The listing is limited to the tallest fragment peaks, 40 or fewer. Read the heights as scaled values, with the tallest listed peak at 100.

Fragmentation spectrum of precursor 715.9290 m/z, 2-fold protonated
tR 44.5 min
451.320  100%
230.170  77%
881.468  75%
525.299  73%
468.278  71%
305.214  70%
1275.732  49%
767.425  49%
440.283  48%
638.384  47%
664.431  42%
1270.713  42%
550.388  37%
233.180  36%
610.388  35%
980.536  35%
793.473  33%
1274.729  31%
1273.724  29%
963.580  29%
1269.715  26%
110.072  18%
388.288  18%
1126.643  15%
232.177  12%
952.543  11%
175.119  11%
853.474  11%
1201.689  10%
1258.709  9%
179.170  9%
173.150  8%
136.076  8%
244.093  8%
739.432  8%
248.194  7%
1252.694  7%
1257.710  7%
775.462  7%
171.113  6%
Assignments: y1+ at 451.32; b5+ at 881.47; b2+ at 525.30; b1+ at 468.28; whole tag at 305.21; b4+ at 767.43; a1+ at 440.28; b3+ at 638.38; y3+ at 664.43; y2+ at 550.39; a3+ at 610.39; b6+ at 980.54; y4+ at 793.47; y6+ at 963.58; a6+ at 952.54; a5+ at 853.47; immonium Y at 136.08; int(EN) at 244.09; a4+ at 739.43; y4-H2O+ at 775.46; int(GI) at 171.11
Interpretation: (tmtpro)-YGIENVK(tmtpro)
Conf.: firm
Modifications: a TMTpro tag on the N-terminus and a TMTpro tag on K7; Calculated mass: 1429.8426 Da; Precursor error: +0.6 ppm; Intensity explained: 66%; Bond coverage: 6 of 6; Organism: Homo sapiens; Neutral mass: 1429.843 Da; Order not fixed by the main ion series: none

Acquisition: The sample derives from Homo sapiens. Recorded for this sample: strain: PC3; fraction: 12. Protein digestion was performed with trypsin. Peptides were fragmented with HCD and the spectra were recorded on Q Exactive.